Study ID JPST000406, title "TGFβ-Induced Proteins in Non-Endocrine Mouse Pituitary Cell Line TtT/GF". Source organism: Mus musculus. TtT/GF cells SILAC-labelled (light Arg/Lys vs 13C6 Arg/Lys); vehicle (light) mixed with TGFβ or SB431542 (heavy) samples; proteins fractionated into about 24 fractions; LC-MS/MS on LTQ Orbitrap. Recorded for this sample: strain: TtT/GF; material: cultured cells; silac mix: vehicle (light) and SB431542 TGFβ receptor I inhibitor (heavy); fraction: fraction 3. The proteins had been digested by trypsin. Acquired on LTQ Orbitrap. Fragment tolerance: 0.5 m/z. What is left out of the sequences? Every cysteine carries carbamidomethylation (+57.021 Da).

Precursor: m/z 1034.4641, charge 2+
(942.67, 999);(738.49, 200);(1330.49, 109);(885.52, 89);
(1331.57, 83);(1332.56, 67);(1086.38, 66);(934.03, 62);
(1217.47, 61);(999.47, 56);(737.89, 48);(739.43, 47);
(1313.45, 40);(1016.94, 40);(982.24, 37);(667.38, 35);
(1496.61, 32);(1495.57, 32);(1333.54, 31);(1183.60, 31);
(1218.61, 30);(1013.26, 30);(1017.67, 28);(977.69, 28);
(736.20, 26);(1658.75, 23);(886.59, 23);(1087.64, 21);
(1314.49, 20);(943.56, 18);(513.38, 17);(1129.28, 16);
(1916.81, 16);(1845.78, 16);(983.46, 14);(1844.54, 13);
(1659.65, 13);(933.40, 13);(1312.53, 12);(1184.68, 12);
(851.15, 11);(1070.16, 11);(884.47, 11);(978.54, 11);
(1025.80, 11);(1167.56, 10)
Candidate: IAPQYYDMSNFPQCEAK[+6.0201] [confident]
Calculated mass: 2066.9173 Da
Precursor error: -1.8 ppm
Explained intensity: 76%
Organism: Mus musculus
Neutral mass: 2066.914 Da
Stretches of unproven order: I1-A2, P3-Q4, P12-K17
Peak assignments: 942.67 is y15++ | 738.49 is y6 | 1330.49 is b11 | 885.52 is y7 | 1331.57 is b11 isotope | 1086.38 is y9 | 1217.47 is y10 | 999.47 is y8 | 739.43 is y6 isotope | 1313.45 is b11-NH3 | 1496.61 is y12 isotope | 1495.57 is y12 | 1183.60 is b10 | 1218.61 is y10 isotope | 736.20 is b6 | 1658.75 is y13 | 886.59 is y7 isotope | 1659.65 is y13 isotope | 1312.53 is b11-H2O | 1184.68 is b10 isotope